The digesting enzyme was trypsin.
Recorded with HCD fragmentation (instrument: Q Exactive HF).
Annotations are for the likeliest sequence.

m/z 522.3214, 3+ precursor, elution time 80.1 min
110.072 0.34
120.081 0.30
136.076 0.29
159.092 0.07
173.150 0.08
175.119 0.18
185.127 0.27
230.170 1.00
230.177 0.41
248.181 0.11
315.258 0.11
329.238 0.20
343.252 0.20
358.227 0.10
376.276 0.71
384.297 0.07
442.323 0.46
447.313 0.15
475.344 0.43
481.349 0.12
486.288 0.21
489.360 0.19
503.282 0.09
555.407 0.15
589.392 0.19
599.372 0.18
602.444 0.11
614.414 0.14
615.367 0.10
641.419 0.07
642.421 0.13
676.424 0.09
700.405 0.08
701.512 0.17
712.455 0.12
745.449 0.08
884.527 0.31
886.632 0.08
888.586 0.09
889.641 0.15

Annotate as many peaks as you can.
y1 376.276; y2 475.344; b1 329.238; b2 442.323; b3 589.392; b4 676.424; y4-NH3 614.414; b5-H2O 745.449; F immonium 120.081; whole tag 230.170

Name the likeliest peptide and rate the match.
(+229.16)-VLFSSNGGVVK(+229.16)
Probability: 99%

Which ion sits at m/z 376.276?
What appears at m/z 376.276 is y1, namely the last residue (K), charge 1+.

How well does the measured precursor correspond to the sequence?
With a calculated m/z of 522.3203, the error comes to +2.1 ppm.